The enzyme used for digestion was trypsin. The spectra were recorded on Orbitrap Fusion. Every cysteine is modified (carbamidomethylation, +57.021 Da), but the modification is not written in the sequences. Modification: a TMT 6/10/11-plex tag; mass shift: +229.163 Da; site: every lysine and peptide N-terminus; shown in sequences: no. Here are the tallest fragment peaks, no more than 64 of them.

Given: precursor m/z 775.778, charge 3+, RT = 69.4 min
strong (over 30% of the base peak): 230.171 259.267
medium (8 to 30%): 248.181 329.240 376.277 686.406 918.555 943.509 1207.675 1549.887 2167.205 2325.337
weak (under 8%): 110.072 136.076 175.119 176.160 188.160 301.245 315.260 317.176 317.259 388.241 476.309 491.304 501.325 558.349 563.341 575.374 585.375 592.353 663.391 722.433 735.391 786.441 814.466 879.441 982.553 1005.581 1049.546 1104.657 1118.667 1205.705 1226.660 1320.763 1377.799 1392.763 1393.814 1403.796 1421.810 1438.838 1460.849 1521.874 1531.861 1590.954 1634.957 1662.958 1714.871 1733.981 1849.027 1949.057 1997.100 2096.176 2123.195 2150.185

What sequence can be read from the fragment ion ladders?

Given a precursor m/z of 775.778 and a charge of 3+, the neutral mass equals 2324.312 Da.

y-ion ladder, read starting at the C-terminus, from H2O plus a proton (19.018):
y1 376.277: +357.259 = K(+229.16)
y2 491.304: +115.027 = D
y3 592.353: +101.049 = T
y4 663.391: +71.038 = A
y(n) 1005.581: +342.190 = a gap, perhaps R + W
y(n) 1118.667: +113.086 = L/I
y(n) 1590.954: +472.287 = a gap, perhaps D + K(+229.16)
y(n) 1997.100: +406.146 = a gap that this step does not resolve
The last y ion falls 328.22 short of MH+, which corresponds to V with the terminal +229.16

b series, N-terminal end first, starting from the mass of a proton (1.007):
b1 329.240: +328.233 = V with the terminal +229.16
b2 476.309: +147.069 = F
b3 563.341: +87.032 = S
b5 735.391: +172.050 = a gap, perhaps D + G
b7 1207.675: +472.284 = a gap, perhaps D + K(+229.16)
b8 1320.763: +113.088 = L/I
b9 1421.810: +101.047 = T
b11 1662.958: +241.148 = a gap, perhaps L/I + Q
b12 1733.981: +71.023 = A
Gap from the last b ion to MH+ - H2O: 573.33 = a gap that this step does not resolve

Reading, N- to C-terminus: VFS<gap 172.050><gap 472.284>LT<gap 241.148>ATDK (unresolved stretches are given as masses). Any L could be I.

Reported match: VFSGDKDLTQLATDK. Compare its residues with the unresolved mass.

The gap of 172.050 is GD, calculated 172.048.
The gap of 472.284 is K[TMT6plex]D, calculated 472.285.
The gap of 241.148 is QL, calculated 241.143.
The whole peptide comes to 2324.320 Da, against 2324.312 measured.

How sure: 99%
Peak labels: 376.28 y1 +K, 491.30 y2 +D, 592.35 y3 +T, 663.39 y4 +A, 1005.58 y7 +TQL, 1118.67 y8 +L, 1590.95 y10 +KD, 1997.10 y14, 329.24 b1 +V, 476.31 b2 +F, 563.34 b3 +S, 735.39 b5 +GD, 1207.68 b7 +KD, 1320.76 b8 +L, 1421.81 b9 +T, 1662.96 b11 +QL, 1733.98 b12 +A, 1403.80 b9-18, 1531.86 b10-18, 301.25 a1, 1393.81 a9, 1634.96 a11, 2325.34 precursor, 230.17 cleaved tag